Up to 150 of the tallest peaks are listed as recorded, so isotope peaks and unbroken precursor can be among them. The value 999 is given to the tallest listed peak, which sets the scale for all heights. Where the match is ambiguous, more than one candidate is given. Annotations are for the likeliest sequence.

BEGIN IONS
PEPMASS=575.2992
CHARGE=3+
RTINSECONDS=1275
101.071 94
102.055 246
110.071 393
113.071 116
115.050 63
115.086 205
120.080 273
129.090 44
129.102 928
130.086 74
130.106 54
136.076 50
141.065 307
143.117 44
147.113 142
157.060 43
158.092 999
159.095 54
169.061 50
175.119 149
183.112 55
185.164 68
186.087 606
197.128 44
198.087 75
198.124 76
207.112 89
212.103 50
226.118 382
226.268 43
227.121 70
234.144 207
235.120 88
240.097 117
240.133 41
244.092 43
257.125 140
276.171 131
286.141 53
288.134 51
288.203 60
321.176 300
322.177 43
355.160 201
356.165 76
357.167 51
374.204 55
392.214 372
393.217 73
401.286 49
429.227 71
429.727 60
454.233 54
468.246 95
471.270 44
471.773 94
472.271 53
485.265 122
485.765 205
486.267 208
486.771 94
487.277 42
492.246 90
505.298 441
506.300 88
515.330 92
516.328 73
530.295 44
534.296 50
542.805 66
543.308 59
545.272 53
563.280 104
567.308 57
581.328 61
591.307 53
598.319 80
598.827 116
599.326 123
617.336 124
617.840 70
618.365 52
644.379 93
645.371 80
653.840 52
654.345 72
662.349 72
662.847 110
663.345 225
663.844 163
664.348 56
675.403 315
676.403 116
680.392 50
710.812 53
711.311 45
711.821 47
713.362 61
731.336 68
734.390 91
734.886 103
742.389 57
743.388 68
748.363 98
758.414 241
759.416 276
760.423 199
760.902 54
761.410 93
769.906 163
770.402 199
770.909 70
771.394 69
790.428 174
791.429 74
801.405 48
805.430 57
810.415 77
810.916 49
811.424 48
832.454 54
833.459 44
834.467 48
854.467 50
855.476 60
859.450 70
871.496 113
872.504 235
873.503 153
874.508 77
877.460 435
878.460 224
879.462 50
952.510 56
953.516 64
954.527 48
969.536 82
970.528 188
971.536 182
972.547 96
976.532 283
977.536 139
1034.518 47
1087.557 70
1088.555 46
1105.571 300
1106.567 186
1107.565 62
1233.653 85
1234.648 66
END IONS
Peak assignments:
- y1, 147.113
- y2, 234.144
- y3, 321.176
- y4, 392.214
- y5, 505.298
- y7, 675.403
- y8, 790.428
- y9, 877.460
- y10, 976.532
- y11, 1105.571
- y12, 1233.653
- y12++, 617.336
- y14++, 734.390
- y15++, 769.906
- y16++, 805.430
- b2, 186.087
- b3, 257.125
- b7, 748.363
- y1-H2O, 129.102
- y1-NH3, 130.086
- y4-H2O, 374.204
- y9-H2O, 859.450
- y11-H2O, 1087.557
- y15-H2O++, 760.902
- b2-NH3, 169.061
- b3-NH3, 240.097
- b7-NH3, 731.336
- a2, 158.092
- internal-FK, 276.171
- internal-DGL, 286.141
- internal-SFKE, 492.246
- imm E, 102.055
- imm F, 120.080
- y1-H2O 13C, 130.106
- a2 13C, 159.095
- y3 13C, 322.177
- y4 13C, 393.217
- y5 13C, 506.300
- y12++ 13C, 617.840
- y7 13C, 676.403
- y14++ 13C, 734.886
- y15-H2O++ 13C, 761.410
- y15++ 13C, 770.402
- y15++ 13C2, 770.909
- y8 13C, 791.429
- y9 13C, 878.460
- y9 13C2, 879.462
- y10 13C, 977.536
- y11-H2O 13C, 1088.555
- y11 13C, 1106.567
- y11 13C2, 1107.565
- y12 13C, 1234.648
Putative IDs:
1) NAASFKEVSDGLLASSK	very strong, 99%
Modifications: none; Chemical formula: C74H122N20O27; Calculated monoisotopic mass: 1722.8788 Da; Error: -1.8 ppm; Share of listed intensity explained: 50%; Backbone bonds with an ion: 14 of 16; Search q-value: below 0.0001; Order not fixed by the main ion series: S4-F5, G11-L12

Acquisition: Digest: trypsin. Recorded on Orbitrap Exploris 480.